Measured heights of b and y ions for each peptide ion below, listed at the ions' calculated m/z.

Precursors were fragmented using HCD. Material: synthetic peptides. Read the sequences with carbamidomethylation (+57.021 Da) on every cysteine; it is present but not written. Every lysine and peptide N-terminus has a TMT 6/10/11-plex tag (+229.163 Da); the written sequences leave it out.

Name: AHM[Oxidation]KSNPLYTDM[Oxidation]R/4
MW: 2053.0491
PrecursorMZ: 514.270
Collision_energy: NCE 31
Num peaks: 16
175.12 17 y1
314.86 8 b4(3+)
322.15 25 y2
381.88 100 b6(3+)
414.23 58 b7(3+)
438.27 8 b2
451.93 8 b8(3+)
456.22 8 y7(2+)
515.30 58 b5(2+)
538.23 25 y4
572.32 83 b6(2+)
578.31 17 b11(3+)
677.39 8 b8(2+)
701.29 75 y5
814.38 8 y6
911.43 8 y7

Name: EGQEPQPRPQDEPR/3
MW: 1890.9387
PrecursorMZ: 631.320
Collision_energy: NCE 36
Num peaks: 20
175.12 13 y1
272.17 100 y2
359.21 6 b1
371.18 1 y6(2+)
401.21 20 y3
416.23 3 b2
497.76 3 y8(2+)
544.29 11 b3
576.30 7 b8(2+)
610.31 37 y10(2+)
673.34 40 b4
688.86 2 b10(2+)
741.35 12 y6
746.37 80 b11(2+)
767.37 7 y13(2+)
770.39 1 b5
810.89 62 b12(2+)
859.42 4 b13(2+)
898.45 8 b6
994.51 1 y8

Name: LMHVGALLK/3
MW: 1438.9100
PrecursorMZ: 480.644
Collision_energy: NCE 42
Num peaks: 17
306.18 37 b3(2+)
343.25 42 b1
355.71 6 b4(2+)
376.28 45 y1
384.23 31 b5(2+)
419.74 7 b6(2+)
474.29 100 b2
476.29 4 b7(2+)
489.36 36 y2
602.44 11 y3
611.35 35 b3
673.48 5 y4
710.42 1 b4
730.50 17 y5
767.44 2 b5
829.57 1 y6
838.48 1 b6

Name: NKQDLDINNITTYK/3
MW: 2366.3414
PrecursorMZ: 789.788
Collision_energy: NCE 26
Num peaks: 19
376.28 16 y1
472.78 48 b4(2+)
529.32 10 b5(2+)
539.34 23 y2
586.84 77 b6(2+)
640.39 29 y3
643.38 26 b7(2+)
700.40 39 b8(2+)
741.43 87 y4
757.42 100 b9(2+)
813.96 77 b10(2+)
854.52 16 y5
864.49 26 b11(2+)
915.01 3 b12(2+)
968.56 13 y6
1082.60 13 y7
1172.67 6 b6
1195.69 13 y8
1423.80 10 y10